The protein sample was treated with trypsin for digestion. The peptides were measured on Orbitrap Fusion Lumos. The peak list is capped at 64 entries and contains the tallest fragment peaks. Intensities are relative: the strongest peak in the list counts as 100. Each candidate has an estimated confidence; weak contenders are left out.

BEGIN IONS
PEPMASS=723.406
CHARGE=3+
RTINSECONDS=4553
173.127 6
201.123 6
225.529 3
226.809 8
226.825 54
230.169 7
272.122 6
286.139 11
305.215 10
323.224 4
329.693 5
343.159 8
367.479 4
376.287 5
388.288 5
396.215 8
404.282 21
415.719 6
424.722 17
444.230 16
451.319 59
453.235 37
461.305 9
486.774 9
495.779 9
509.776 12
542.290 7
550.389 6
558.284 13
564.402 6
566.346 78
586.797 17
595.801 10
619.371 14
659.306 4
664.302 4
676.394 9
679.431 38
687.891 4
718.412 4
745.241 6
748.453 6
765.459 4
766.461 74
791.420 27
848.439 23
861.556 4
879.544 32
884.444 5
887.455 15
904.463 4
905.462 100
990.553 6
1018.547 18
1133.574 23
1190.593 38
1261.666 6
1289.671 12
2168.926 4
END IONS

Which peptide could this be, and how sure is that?
(tmtpro)-VGGTGDGGIDGVISLDK(tmtpro) [firm, 99%]

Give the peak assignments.
173.13 is IS-CO internal; 201.12 is IS internal; 272.12 is DGV internal; 286.14 is GID internal; 305.22 is tag ion; 343.16 is DGGI internal; 376.29 is a1; 404.28 is b1; 451.32 is y1; 461.31 is b2; 566.35 is y2; 619.37 is b4; 676.39 is b5; 679.43 is y3; 748.45 is y4-H2O; 766.46 is y4; 791.42 is b6; 848.44 is b7; 879.54 is y5; 887.46 is b8-H2O; 905.46 is b8; 990.55 is a9; 1018.55 is b9; 1133.57 is b10; 1190.59 is b11; 1261.67 is a12; 1289.67 is b12

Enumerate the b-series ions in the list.
b1, b2, b4, b5, b6, b7, b8, b9, b10, b11 and b12.